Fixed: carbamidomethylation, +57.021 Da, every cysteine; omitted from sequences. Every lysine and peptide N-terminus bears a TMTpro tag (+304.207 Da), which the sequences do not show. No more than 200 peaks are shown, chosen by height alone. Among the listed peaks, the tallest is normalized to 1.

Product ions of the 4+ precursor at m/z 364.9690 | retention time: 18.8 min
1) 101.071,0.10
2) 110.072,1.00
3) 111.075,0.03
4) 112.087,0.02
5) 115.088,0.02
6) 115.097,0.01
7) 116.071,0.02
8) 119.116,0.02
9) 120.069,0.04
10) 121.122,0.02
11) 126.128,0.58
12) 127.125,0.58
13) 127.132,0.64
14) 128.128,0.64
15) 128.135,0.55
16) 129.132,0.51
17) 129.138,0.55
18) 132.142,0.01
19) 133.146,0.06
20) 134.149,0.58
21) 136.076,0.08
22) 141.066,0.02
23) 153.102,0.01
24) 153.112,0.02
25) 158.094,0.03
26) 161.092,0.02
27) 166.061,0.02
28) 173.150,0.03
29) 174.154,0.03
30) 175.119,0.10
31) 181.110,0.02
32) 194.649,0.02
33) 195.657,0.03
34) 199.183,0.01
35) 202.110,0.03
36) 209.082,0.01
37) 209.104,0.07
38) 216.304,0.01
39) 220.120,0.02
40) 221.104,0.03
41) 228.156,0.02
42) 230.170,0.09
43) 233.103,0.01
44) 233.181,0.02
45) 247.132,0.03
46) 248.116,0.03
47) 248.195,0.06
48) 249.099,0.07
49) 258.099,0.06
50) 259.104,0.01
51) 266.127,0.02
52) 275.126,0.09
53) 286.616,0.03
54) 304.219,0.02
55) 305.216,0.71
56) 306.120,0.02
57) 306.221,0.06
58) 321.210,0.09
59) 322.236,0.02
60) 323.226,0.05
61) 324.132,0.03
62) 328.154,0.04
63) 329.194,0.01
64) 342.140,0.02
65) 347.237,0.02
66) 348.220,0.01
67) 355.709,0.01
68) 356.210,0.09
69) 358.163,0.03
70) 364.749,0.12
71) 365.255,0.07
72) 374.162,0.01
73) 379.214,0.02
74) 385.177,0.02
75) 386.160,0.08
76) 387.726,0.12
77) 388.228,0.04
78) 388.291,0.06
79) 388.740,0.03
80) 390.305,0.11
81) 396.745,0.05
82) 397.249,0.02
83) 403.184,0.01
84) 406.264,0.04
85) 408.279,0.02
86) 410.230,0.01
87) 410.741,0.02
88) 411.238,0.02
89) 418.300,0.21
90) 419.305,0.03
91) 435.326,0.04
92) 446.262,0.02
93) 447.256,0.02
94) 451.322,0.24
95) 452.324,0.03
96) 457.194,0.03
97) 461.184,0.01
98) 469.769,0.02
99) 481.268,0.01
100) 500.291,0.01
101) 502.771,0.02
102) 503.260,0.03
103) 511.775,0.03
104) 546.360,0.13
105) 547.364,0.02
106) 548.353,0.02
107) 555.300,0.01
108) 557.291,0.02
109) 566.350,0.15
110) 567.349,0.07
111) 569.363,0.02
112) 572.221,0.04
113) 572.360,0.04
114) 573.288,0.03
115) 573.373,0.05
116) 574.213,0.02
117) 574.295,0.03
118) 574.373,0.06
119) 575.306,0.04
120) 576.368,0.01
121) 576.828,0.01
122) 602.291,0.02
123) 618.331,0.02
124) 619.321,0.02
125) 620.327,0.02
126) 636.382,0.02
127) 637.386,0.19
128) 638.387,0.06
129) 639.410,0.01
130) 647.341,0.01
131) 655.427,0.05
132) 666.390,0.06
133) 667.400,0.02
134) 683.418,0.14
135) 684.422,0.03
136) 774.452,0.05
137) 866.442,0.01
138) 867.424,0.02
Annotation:
mz,ion
451.322,y1
566.350,y2
637.386,y3
774.452,y4
387.726,y4^2
418.300,b1
546.360,b2
683.418,b3
410.741,b4^2
446.262,b5^2
379.214,y4-NH3^2
447.256,y5-H2O^2
511.775,y6-NH3^2
666.390,b3-NH3
390.305,a1
655.427,a3
181.110,int(HA-CO)
209.104,int(HA)
247.132,int(HH-CO)
266.127,int(QH)
275.126,int(HH)
324.132,int(HAD)
403.184,int(QHH)
101.071,imm Q
110.072,imm H
305.216,whole tag
126.128,reporter
127.125,reporter
127.132,reporter
128.128,reporter
128.135,reporter
129.132,reporter
129.138,reporter
132.142,reporter
133.146,reporter
134.149,reporter
111.075,imm H M+1
306.221,whole tag M+1
388.228,y4^2 M+1
419.305,b1 M+1
452.324,y1 M+1
547.364,b2 M+1
567.349,y2 M+1
638.387,y3 M+1
684.422,b3 M+1
Peptide matches:
1. LQHHADK [confident, 99%]
Modified residues: only the fixed ones; Molecular formula: C52[13C]14H107N15[15N]4O17; Backbone bonds with an ion: 6 of 6; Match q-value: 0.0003; Neutral mass: 1455.847 Da

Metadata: Biological source: Mus musculus. Sample details: material: medial prefrontal cortex. Proteolysis was carried out with trypsin. Acquired on Orbitrap Fusion Lumos.